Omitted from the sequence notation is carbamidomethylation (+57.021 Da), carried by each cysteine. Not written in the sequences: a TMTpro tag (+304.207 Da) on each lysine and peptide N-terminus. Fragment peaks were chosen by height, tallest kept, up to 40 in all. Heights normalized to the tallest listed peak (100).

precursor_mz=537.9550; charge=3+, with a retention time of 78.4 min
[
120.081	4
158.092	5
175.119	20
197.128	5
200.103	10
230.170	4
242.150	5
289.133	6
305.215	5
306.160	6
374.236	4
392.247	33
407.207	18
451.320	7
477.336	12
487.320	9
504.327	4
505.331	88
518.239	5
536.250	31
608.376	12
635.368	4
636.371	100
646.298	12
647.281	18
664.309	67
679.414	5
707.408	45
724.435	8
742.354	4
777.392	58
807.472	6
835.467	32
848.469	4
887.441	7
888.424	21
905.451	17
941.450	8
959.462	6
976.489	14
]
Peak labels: [(636.371, "b3"), (505.331, "b2"), (664.309, "y5"), (777.392, "y6"), (707.408, "b4"), (392.247, "b1"), (835.467, "b5"), (536.250, "y4"), (888.424, "y7-NH3"), (175.119, "y1"), (647.281, "y5-NH3"), (407.207, "y3"), (905.451, "y7"), (976.489, "y8"), (477.336, "a2"), (646.298, "y5-H2O"), (608.376, "a3"), (200.103, "int. AQ"), (487.320, "b2-H2O"), (887.441, "y7-H2O"), (306.160, "y2"), (807.472, "a5"), (289.133, "y2-NH3"), (959.462, "y8-NH3"), (679.414, "a4"), (305.215, "cleaved tag"), (242.150, "int. QL"), (158.092, "y1-NH3"), (518.239, "y4-H2O")]
Candidate: SLMAQLQETMR (confidence 99%)
Modifications: only the fixed ones
Calculated monoisotopic mass: 1610.8445 Da
Explained intensity: 92%
Bond coverage: 10 of 10
Protein: GTPase activating protein and VPS9 domains 1 (Gapvd1, A0A8I5Y674)
Position in protein: 1155-1165
Organism: Rattus norvegicus
Observed mass: 1610.843 Da
Order not shown by the fragments: none

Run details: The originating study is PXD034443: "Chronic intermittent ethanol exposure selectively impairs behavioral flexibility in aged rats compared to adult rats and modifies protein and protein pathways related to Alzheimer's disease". The sample under study is from Rattus norvegicus. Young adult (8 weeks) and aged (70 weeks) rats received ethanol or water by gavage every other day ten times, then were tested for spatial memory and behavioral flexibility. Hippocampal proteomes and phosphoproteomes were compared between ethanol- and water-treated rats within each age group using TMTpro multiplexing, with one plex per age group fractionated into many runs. Experimental condition: material: hippocampus; time: young adult (8 weeks old at start); tmt mix: ethanol gavage and water gavage rats; fraction: 11. Digested with trypsin. Instrument of acquisition: Q Exactive HF.